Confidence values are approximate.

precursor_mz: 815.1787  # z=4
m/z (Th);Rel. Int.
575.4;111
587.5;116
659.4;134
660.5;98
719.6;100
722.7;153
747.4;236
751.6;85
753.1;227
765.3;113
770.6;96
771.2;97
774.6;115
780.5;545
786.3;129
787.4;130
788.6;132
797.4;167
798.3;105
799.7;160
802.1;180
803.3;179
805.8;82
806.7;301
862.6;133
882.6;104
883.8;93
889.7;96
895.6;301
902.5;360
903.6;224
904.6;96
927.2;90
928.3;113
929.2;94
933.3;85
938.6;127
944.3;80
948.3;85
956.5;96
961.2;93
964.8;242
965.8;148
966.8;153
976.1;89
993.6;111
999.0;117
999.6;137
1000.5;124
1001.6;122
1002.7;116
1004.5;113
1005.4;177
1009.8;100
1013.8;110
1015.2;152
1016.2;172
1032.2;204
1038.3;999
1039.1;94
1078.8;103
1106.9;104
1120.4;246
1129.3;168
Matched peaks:
  575.4 y5
  788.6 y7 +NV
  902.5 y8 +N
  787.4 y15^2
  964.8 b17^2
  1078.8 b19^2 +LD
  1129.3 b20^2 +T
  895.6 b24^3
  1038.3 b28^3
  903.6 y8 M+1
Best hit: EQVIIENKKENEVMSVGLDTVNNVESLVK (prob. 90%)
PTMs: none
Molecular formula: C139H237N37O50S
Mass error: -0.1 ppm
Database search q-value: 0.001

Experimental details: Sample from Clostridioides difficile 630. Protein cleavage by trypsin. Peptides were fragmented with CID and the spectra were recorded on LTQ Orbitrap Velos. Low-resolution MS/MS; allow 0.5 m/z on fragment masses.